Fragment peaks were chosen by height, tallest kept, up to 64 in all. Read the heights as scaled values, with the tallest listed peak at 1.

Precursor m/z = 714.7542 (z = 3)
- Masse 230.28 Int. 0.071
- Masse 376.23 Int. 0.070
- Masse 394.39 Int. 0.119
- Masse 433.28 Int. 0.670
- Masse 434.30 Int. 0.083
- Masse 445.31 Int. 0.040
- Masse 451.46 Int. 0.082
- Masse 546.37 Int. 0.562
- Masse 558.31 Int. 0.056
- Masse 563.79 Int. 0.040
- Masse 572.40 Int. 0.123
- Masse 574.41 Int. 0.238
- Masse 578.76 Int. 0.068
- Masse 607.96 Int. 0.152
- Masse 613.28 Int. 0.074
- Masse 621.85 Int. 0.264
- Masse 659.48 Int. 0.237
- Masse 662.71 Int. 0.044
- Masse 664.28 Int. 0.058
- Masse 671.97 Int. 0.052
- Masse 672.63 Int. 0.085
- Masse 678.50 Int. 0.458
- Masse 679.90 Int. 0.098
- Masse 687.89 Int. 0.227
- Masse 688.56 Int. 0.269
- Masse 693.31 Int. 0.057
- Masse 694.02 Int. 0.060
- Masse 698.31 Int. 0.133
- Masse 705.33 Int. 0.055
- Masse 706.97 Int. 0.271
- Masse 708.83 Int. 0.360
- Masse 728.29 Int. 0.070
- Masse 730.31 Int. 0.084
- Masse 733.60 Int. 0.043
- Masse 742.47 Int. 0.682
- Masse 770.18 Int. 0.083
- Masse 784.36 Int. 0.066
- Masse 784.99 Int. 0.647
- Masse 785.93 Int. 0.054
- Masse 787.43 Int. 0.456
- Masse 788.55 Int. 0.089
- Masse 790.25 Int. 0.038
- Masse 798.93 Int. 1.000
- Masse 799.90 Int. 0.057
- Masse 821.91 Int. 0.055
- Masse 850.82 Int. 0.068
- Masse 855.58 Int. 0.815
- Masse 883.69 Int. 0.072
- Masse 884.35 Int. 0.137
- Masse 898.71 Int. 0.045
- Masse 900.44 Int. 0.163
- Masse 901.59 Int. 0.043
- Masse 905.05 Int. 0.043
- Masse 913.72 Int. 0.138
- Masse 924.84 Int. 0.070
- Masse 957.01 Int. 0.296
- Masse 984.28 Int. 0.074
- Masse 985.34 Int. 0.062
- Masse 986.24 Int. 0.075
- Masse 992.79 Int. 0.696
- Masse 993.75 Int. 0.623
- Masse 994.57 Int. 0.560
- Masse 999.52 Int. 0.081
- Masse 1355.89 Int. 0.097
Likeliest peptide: [TMT6plex]-SQEGRPMQVIGALIGK[TMT6plex] [very strong, 99%]
Modifications: a TMT 6/10/11-plex tag on the N-terminus and a TMT 6/10/11-plex tag on K16
Formula: C88[13C]8H166N24[15N]2O26S
Share of listed intensity explained: 63%
Source protein: COP9 signalosome complex subunit 6 (Cops6, O88545)
Organism: Mus musculus
Precursor neutral mass: 2141.241 Da
Residues the ladder does not order: G4-R5, P6-Q8, I10-G11
Peak annotations:
- Masse 230.28 Int. 0.071 = unknown
- Masse 376.23 Int. 0.070 = y1
- Masse 394.39 Int. 0.119 = b5++ or y6++
- Masse 433.28 Int. 0.670 = y2
- Masse 434.30 Int. 0.083 = y2 M+1
- Masse 445.31 Int. 0.040 = b2
- Masse 451.46 Int. 0.082 = unknown
- Masse 546.37 Int. 0.562 = y3
- Masse 558.31 Int. 0.056 = unknown
- Masse 563.79 Int. 0.040 = unknown
- Masse 572.40 Int. 0.123 = b8++
- Masse 574.41 Int. 0.238 = b3
- Masse 578.76 Int. 0.068 = unknown
- Masse 607.96 Int. 0.152 = unknown
- Masse 613.28 Int. 0.074 = unknown
- Masse 621.85 Int. 0.264 = b9++
- Masse 659.48 Int. 0.237 = y4
- Masse 662.71 Int. 0.044 = unknown
- Masse 664.28 Int. 0.058 = unknown
- Masse 671.97 Int. 0.052 = unknown
- Masse 672.63 Int. 0.085 = unknown
- Masse 678.50 Int. 0.458 = y11++ or b10++
- Masse 679.90 Int. 0.098 = unknown
- Masse 687.89 Int. 0.227 = unknown
- Masse 688.56 Int. 0.269 = unknown
- Masse 693.31 Int. 0.057 = unknown
- Masse 694.02 Int. 0.060 = unknown
- Masse 698.31 Int. 0.133 = b11-NH3++ or b11-H2O++
- Masse 705.33 Int. 0.055 = unknown
- Masse 706.97 Int. 0.271 = b11++
- Masse 708.83 Int. 0.360 = precursor-H2O+++
- Masse 728.29 Int. 0.070 = unknown
- Masse 730.31 Int. 0.084 = y5
- Masse 733.60 Int. 0.043 = b12-H2O++
- Masse 742.47 Int. 0.682 = b12++
- Masse 770.18 Int. 0.083 = unknown
- Masse 784.36 Int. 0.066 = unknown
- Masse 784.99 Int. 0.647 = y13++
- Masse 785.93 Int. 0.054 = unknown
- Masse 787.43 Int. 0.456 = y6 or b5
- Masse 788.55 Int. 0.089 = unknown
- Masse 790.25 Int. 0.038 = unknown
- Masse 798.93 Int. 1.000 = b13++
- Masse 799.90 Int. 0.057 = unknown
- Masse 821.91 Int. 0.055 = unknown
- Masse 850.82 Int. 0.068 = unknown
- Masse 855.58 Int. 0.815 = b14++
- Masse 883.69 Int. 0.072 = unknown
- Masse 884.35 Int. 0.137 = b6 or b15++
- Masse 898.71 Int. 0.045 = unknown
- Masse 900.44 Int. 0.163 = y7
- Masse 901.59 Int. 0.043 = y7 M+1
- Masse 905.05 Int. 0.043 = unknown
- Masse 913.72 Int. 0.138 = y15++
- Masse 924.84 Int. 0.070 = unknown
- Masse 957.01 Int. 0.296 = unknown
- Masse 984.28 Int. 0.074 = unknown
- Masse 985.34 Int. 0.062 = unknown
- Masse 986.24 Int. 0.075 = unknown
- Masse 992.79 Int. 0.696 = unknown
- Masse 993.75 Int. 0.623 = unknown
- Masse 994.57 Int. 0.560 = unknown
- Masse 999.52 Int. 0.081 = y8
- Masse 1355.89 Int. 0.097 = y11

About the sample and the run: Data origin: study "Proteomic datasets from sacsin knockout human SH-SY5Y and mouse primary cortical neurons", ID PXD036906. The sample derives from Mus musculus. Digestion: trypsin. These are CID spectra. Expect fragment mass errors of up to 0.5 m/z.